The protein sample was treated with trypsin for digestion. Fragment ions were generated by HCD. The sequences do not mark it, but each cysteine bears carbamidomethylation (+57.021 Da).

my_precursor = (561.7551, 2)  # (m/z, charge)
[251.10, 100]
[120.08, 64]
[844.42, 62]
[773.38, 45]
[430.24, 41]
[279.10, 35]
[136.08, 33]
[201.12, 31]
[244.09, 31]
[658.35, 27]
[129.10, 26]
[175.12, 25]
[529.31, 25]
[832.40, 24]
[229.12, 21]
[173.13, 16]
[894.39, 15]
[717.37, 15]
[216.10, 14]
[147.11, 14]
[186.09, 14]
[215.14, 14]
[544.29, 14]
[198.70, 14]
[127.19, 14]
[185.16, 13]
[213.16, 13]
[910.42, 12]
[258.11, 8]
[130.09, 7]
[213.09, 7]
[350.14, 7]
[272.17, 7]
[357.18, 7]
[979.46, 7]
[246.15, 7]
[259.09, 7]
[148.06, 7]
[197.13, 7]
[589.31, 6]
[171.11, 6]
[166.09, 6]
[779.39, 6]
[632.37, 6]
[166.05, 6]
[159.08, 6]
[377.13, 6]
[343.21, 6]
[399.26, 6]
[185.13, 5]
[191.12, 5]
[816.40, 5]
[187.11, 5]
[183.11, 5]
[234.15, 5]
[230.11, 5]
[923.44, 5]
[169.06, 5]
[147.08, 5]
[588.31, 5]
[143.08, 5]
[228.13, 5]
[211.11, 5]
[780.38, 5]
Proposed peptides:
1) DYADEVSAPR (99%)
Modified residues: none
Molecular formula: C47H71N13O19
Monoisotopic mass: 1121.4989 Da
Intensity explained: 49%
Bonds covered: 8 of 9
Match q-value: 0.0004
Cleavage: one end was not made by the enzyme
Residues the ladder does not order: D1-Y2
Fragment ions:
251.10  a2
844.42  y8
773.38  y7
430.24  y4
279.10  b2
136.08  Imm-Y
201.12  internal EV-CO
658.35  y6
175.12  y1
529.31  y5
229.12  internal EV
350.14  b3
272.17  y2
159.08  internal SA
343.21  y3
187.11  internal VS
211.11  internal EV-H2O